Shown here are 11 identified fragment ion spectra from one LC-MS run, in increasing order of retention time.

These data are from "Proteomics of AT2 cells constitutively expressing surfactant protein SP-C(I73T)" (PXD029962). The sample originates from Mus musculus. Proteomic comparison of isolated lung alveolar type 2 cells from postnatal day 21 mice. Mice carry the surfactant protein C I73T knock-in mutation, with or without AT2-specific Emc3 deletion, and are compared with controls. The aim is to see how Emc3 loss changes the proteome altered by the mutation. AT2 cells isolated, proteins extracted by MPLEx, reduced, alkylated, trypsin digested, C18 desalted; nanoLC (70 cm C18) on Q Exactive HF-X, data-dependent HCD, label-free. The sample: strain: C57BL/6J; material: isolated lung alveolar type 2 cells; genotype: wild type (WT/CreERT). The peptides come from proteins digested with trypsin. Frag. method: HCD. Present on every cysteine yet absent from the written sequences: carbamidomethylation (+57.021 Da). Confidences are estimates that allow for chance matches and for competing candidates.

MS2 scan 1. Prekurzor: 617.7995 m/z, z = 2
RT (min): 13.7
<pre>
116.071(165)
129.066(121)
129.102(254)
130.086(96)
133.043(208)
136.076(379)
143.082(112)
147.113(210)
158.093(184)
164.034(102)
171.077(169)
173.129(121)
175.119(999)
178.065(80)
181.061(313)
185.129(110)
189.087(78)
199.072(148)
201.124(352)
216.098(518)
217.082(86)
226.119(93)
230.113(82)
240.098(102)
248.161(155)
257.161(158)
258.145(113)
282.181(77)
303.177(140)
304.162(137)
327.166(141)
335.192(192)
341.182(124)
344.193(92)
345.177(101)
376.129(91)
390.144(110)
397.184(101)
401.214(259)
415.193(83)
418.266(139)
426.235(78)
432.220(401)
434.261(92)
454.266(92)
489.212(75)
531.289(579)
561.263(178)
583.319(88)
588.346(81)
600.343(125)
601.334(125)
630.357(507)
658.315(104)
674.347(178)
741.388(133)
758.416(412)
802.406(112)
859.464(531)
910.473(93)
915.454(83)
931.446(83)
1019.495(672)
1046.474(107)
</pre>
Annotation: {"133.04": "imm. C(cam)", "158.09": "y1-17", "175.12": "y1", "199.07": "b2-17", "216.10": "b2", "230.11": "internal TQ", "304.16": "y2", "376.13": "b3", "390.14": "internal QCT", "415.19": "y3-17", "432.22": "y3", "489.21": "internal CTQV", "531.29": "y4", "630.36": "y5", "741.39": "y6-17", "758.42": "y6", "859.46": "y7", "1019.50": "y8"}
Peptide candidates: {"SQCTQVVQER": "almost certain"}

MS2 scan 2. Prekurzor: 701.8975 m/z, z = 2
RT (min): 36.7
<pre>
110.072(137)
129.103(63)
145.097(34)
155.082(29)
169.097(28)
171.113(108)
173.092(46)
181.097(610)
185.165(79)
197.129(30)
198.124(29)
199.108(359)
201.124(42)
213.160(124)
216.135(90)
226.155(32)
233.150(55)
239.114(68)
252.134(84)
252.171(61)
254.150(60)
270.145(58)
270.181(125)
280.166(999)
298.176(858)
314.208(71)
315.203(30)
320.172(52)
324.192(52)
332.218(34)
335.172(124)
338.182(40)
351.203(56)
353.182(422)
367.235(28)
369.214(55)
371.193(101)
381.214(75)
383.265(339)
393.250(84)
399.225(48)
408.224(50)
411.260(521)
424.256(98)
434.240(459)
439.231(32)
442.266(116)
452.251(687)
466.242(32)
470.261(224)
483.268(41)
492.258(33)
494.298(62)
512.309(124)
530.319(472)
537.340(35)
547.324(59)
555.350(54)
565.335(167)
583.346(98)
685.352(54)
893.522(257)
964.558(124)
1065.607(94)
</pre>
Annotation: {"110.07": "imm. H", "201.12": "b2", "320.17": "b3-18", "338.18": "b3", "439.23": "b4", "466.24": "y5-17", "483.27": "y5", "492.26": "b5-18", "893.52": "y9", "964.56": "y10", "1065.61": "y11"}
Peptide candidates: {"LSHTAPVLTPGPGR": "highly likely"}

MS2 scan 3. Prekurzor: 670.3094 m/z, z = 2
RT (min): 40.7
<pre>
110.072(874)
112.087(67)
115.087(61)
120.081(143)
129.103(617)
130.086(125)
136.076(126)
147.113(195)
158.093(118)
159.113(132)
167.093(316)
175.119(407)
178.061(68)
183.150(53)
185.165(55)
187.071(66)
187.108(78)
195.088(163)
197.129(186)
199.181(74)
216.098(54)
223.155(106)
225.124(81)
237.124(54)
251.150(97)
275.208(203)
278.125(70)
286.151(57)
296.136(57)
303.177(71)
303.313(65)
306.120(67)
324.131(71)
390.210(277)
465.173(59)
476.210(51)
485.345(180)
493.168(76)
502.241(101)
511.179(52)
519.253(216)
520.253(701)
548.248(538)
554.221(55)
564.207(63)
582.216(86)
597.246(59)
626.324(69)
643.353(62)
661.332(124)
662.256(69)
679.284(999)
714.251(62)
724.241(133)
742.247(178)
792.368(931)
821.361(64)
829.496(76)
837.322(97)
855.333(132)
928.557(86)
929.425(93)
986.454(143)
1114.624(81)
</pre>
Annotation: {"110.07": "imm. H", "112.09": "imm. R-17", "158.09": "y1-17", "167.09": "internal GH-28", "175.12": "y1", "187.07": "internal EG", "195.09": "internal GH", "197.13": "a2", "216.10": "internal SQ", "223.16": "internal HL-28", "225.12": "b2", "251.15": "internal HL", "286.15": "y2-17", "303.18": "y2", "306.12": "internal EGH-18", "324.13": "internal EGH", "390.21": "y3", "519.25": "y4", "520.25": "a5", "548.25": "b5", "661.33": "b6", "662.26": "y5-17", "679.28": "y5", "792.37": "y6", "821.36": "b7", "929.43": "y7", "986.45": "y8"}
Peptide candidates: {"(-17.03)-QLEGHLCESQR": "almost certain"}

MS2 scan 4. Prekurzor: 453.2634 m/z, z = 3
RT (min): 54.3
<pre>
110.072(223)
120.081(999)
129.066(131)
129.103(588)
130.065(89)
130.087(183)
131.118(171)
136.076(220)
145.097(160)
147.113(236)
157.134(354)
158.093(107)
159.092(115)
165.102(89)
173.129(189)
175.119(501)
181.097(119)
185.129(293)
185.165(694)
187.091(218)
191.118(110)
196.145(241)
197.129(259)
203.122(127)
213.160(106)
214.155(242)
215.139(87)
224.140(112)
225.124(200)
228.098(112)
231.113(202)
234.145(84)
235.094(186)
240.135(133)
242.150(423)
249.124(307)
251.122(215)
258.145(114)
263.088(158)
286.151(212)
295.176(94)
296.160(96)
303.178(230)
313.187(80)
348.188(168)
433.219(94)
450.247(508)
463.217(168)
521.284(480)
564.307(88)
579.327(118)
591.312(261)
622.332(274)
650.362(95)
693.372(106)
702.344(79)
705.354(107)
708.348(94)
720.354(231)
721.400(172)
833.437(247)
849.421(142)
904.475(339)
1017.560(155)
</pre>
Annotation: {"129.10": "y1-18", "130.09": "y1-17", "147.11": "y1", "185.17": "a2", "213.16": "b2", "234.15": "y2", "296.16": "y5(2+)", "313.19": "internal QLA", "348.19": "y3", "463.22": "y4", "564.31": "y10-18(2+)", "591.31": "y5", "702.34": "y6-18", "720.35": "y6", "833.44": "y7", "904.48": "y8", "1017.56": "y9"}
Peptide candidates: {"VLQLALEKDNSK": "almost certain"}

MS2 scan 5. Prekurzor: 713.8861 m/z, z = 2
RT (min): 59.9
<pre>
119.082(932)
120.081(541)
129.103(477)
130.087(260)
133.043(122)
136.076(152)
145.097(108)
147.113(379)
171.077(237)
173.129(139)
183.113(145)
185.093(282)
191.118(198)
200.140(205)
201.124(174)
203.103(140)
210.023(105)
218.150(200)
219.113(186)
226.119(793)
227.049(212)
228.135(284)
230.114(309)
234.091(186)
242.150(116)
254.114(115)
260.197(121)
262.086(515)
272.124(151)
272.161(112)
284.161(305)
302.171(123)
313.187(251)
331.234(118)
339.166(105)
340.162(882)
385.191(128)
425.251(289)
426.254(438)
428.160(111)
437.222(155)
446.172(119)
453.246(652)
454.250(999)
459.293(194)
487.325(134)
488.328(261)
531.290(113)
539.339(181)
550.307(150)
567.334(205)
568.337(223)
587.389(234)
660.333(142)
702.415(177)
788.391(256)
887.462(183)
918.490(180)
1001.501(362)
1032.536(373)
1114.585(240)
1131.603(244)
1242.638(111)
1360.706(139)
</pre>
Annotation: {"313.19": "b3", "531.29": "y4", "660.33": "y5", "788.39": "y6", "887.46": "y7", "1001.50": "y8", "1114.59": "y9", "1242.64": "y10"}
Peptide candidates: {"LAQLNVQEENIR": "highly likely"}
Apparently also in the isolation window: TCTTVAFTQVNSEDKGALAK, charge 3, m/z 714.36; its peaks: y1 147.11, y2 218.15, b2 262.09, y3 331.23, y5 459.29, y6 587.39, y7 702.42, y9 918.49, y10 1032.54, y11 1131.60, y13 1360.71

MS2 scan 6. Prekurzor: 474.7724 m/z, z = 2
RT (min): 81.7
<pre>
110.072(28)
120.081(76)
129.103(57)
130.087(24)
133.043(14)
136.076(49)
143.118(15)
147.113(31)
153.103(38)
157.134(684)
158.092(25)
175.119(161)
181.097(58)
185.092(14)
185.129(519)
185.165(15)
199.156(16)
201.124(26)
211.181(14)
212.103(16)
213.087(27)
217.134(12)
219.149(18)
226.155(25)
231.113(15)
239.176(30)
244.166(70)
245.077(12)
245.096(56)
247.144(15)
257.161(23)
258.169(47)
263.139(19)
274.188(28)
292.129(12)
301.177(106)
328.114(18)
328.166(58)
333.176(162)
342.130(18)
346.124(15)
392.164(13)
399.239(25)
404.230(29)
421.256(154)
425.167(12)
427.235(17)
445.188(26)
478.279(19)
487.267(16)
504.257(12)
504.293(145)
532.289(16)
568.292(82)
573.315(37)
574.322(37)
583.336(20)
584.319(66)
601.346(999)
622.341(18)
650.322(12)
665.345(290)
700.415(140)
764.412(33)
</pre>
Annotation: {"120.08": "imm. F", "157.13": "a2", "158.09": "y1-17", "175.12": "y1", "185.13": "b2", "219.15": "internal FV-28", "245.10": "internal PM(+15.99)", "247.14": "internal FV", "257.16": "y2-17", "274.19": "y2", "301.18": "y5-64(2+)", "333.18": "y5(2+)", "392.16": "internal PM(+15.99)F", "404.23": "y3-17", "421.26": "y3", "504.29": "y4-64", "568.29": "y4", "601.35": "y5-64", "665.35": "y5", "700.42": "y6-64", "764.41": "y6"}
Peptide candidates: {"ALVPM(+15.99)FVR": "almost certain"}

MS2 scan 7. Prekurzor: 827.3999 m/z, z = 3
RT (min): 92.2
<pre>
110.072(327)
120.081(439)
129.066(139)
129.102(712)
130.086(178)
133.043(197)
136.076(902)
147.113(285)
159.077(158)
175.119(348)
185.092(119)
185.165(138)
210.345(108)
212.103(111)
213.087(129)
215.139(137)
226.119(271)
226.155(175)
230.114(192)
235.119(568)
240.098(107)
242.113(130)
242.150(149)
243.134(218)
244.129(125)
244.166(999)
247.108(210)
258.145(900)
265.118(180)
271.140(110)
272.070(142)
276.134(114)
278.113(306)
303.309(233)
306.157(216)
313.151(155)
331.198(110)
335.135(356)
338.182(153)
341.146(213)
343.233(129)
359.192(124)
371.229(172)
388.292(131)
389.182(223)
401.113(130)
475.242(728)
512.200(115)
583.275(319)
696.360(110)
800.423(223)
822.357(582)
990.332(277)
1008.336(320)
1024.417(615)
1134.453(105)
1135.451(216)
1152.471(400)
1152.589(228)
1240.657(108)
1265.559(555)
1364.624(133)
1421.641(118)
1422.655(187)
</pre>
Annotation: {"110.07": "imm. H", "136.08": "imm. Y", "175.12": "y1", "212.10": "internal TGA-18", "230.11": "internal TGA", "258.15": "b3", "338.18": "y2", "343.23": "a4", "359.19": "internal TTGV", "371.23": "b4", "475.24": "y3", "822.36": "y6", "1024.42": "y8", "1134.45": "y9-18", "1135.45": "y9-17", "1152.47": "y9", "1265.56": "y10", "1364.62": "y11", "1421.64": "y12", "1422.66": "y12 M+1"}
Peptide candidates: {"SGILEQTGATTGVLQSDTMDHYR": "almost certain"}

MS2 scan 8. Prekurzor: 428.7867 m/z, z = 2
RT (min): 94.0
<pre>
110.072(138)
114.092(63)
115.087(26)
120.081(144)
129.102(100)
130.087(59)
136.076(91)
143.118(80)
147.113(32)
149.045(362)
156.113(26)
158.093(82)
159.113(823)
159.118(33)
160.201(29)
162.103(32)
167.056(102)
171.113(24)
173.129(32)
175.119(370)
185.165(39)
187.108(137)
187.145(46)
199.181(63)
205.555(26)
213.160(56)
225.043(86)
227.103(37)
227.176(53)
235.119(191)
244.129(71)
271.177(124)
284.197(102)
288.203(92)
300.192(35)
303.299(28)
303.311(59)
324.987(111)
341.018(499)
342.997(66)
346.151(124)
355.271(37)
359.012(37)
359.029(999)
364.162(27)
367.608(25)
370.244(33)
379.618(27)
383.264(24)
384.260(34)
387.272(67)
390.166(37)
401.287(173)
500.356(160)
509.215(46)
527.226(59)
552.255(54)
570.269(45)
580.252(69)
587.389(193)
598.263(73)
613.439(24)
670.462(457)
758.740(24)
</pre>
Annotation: {"158.09": "y1-17", "159.11": "a2", "175.12": "y1", "187.11": "b2", "244.13": "b3", "271.18": "y2-17", "284.20": "internal GLL", "288.20": "y2", "370.24": "y3-17", "383.26": "internal VGLL", "387.27": "y3", "500.36": "y4", "613.44": "y5", "670.46": "y6"}
Peptide candidates: {"SVGLLVLR": "almost certain"}
Apparently also in the isolation window: HPEYAVSVLLR, charge 3, m/z 428.58; its peaks: b2 235.12, b3 364.16, y3 401.29, b4 527.23, y5 587.39, b5 598.26

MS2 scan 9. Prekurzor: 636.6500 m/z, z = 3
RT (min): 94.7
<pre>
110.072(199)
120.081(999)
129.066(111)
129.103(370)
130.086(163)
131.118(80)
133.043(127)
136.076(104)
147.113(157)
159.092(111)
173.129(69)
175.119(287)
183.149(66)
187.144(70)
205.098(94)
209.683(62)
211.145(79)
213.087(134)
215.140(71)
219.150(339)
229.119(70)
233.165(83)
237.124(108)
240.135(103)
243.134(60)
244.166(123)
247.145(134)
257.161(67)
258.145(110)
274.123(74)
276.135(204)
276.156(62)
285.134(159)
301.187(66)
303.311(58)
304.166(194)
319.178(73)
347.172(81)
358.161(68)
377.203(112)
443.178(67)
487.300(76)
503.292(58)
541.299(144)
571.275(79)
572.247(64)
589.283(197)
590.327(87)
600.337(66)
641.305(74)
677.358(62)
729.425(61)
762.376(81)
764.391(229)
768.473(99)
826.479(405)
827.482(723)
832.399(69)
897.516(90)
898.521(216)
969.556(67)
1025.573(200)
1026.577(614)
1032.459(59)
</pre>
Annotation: {"110.07": "imm. H", "120.08": "imm. F", "175.12": "y1", "257.16": "y2-17", "285.13": "b2", "503.29": "y5", "590.33": "y6", "641.31": "b5", "677.36": "y7", "764.39": "y8"}
Peptide candidates: {"FHLQDFDQLSSSSAAVR": "highly likely", "LFTFHADICTLPDTEK": "less likely"}
The fragments do not clearly separate these candidates.
Apparently also in the isolation window: VFGAAPLENVVR, charge 2, m/z 636.36; its peaks: b2 247.15, b3 304.17, y4 487.30, y6 729.43, y7 826.48, y8 897.52, y10 1025.57

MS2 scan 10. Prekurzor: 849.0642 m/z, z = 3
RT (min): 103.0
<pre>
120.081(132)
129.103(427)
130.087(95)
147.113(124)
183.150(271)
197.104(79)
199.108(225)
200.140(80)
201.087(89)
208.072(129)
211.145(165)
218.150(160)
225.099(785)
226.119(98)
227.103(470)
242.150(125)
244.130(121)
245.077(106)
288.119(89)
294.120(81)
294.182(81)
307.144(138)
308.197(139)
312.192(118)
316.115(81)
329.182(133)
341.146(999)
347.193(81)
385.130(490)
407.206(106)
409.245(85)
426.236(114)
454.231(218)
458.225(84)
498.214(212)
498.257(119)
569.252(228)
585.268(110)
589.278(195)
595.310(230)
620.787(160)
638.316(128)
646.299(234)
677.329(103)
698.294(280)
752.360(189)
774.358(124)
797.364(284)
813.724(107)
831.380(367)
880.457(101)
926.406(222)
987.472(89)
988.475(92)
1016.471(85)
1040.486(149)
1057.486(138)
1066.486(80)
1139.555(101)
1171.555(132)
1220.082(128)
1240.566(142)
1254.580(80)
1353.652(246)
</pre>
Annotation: {"129.10": "y1-18", "130.09": "y1-17", "147.11": "y1", "242.15": "b2", "307.14": "y2", "585.27": "y14-18(2+)", "589.28": "y6", "646.30": "y7", "774.36": "y9", "831.38": "y10", "987.47": "y12", "988.48": "y12 M+1"}
Peptide candidates: {"LQEALDAEMLEDEAGVGGAGPGGACK": "highly likely"}

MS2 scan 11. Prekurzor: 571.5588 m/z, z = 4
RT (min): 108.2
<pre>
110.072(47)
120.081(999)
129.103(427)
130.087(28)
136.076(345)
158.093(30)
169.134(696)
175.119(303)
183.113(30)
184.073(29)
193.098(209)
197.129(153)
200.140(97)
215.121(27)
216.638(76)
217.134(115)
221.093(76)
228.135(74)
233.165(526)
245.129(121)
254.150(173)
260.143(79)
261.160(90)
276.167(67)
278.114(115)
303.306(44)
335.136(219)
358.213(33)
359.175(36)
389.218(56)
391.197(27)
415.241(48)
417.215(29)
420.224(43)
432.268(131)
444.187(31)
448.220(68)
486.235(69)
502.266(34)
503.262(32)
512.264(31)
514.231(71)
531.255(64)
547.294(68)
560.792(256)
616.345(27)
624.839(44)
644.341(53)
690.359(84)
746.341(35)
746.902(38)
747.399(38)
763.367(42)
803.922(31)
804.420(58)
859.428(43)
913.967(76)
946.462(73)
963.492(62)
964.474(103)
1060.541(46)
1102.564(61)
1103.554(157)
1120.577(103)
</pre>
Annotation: {"120.08": "imm. F", "136.08": "imm. Y", "158.09": "y1-17", "169.13": "internal PV-28", "175.12": "y1", "193.10": "internal GY-28", "197.13": "internal PV", "200.14": "internal NL-28", "216.64": "y3(2+)", "217.13": "internal FP-28", "221.09": "internal GY", "228.14": "internal NL", "233.17": "a2", "245.13": "internal FP", "254.15": "internal PVG", "260.14": "internal MK", "261.16": "b2", "278.11": "internal YN", "335.14": "internal GYN", "358.21": "b3", "359.18": "internal NLM", "391.20": "internal YNL", "415.24": "y3-17", "417.22": "internal PVGY", "432.27": "y3", "448.22": "internal GYNL", "503.26": "y8-18(2+)", "512.26": "y8(2+)", "531.26": "internal PVGYN", "547.29": "y4", "560.79": "y9(2+)", "624.84": "y10(2+)", "644.34": "internal PVGYNL", "690.36": "y11(2+)", "746.34": "y6-17", "746.90": "y12(2+)", "747.40": "y12(2+) M+1", "763.37": "y6", "803.92": "y13(2+)", "804.42": "y13(2+) M+1", "859.43": "y7-17", "913.97": "y15(2+)", "963.49": "y16(2+)", "1102.56": "y9-18", "1103.55": "y9-17", "1120.58": "y9"}
Peptide candidates: {"LFPVGYNLMKPFLSEDTRR": "almost certain"}